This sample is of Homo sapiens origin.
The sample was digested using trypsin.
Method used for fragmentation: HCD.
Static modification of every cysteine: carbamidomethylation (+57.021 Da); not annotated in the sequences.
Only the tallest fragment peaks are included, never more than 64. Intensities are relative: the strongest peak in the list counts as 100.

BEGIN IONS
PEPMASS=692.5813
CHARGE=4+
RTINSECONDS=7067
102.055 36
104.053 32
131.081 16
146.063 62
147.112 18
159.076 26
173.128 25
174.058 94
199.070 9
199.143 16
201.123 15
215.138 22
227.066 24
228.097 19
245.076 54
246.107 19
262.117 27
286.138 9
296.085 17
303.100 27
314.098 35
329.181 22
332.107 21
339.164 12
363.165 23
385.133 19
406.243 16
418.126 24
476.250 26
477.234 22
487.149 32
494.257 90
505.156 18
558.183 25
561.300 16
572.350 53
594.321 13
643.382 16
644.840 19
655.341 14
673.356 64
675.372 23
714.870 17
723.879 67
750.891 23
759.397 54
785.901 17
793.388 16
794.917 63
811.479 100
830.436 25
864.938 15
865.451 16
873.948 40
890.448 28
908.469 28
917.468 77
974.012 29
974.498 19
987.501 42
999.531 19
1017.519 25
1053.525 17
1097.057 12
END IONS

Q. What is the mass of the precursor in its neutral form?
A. Mass (neutral) 2766.296 Da, computed as (m/z − 1.00728) × 4.

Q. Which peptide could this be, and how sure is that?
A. (ac)-MEDSASASLSSAAATGTSTSTPAAPTARK
Confidence: 99%

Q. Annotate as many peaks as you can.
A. y1+ = 147.112; y5+ = 572.350; y6+ = 643.382; y8+ = 811.479; y8++ = 406.243; y12++ = 594.321; y13++ = 644.840; y14++ = 673.356; y15++ = 723.879; y16++ = 759.397; y17++ = 794.917; y18++ = 830.436; y19++ = 873.948; y20++ = 917.468; y21++ = 974.012; y22++ = 1017.519; b1+ = 174.058; b2+ = 303.100; b3+ = 418.126; b4+ = 505.156; y15-H2O++ = 714.870; y16-NH3++ = 750.891; y17-H2O++ = 785.901; y19-H2O++ = 864.938; y20-H2O++ = 908.469; b4-H2O+ = 487.149; b5-H2O+ = 558.183; a1+ = 146.063; internal-SA-CO = 131.081; internal-SA = 159.076; internal-SL-CO = 173.128; internal-SL = 201.123; internal-ED-H2O = 227.066; internal-SAS-H2O = 228.097; internal-ED = 245.076; internal-SAS = 246.107; internal-STP = 286.138; internal-EDS-H2O = 314.098; internal-EDS = 332.107; imm(E) = 102.055; imm(M) = 104.053

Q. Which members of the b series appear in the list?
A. b1, b2, b3 and b4.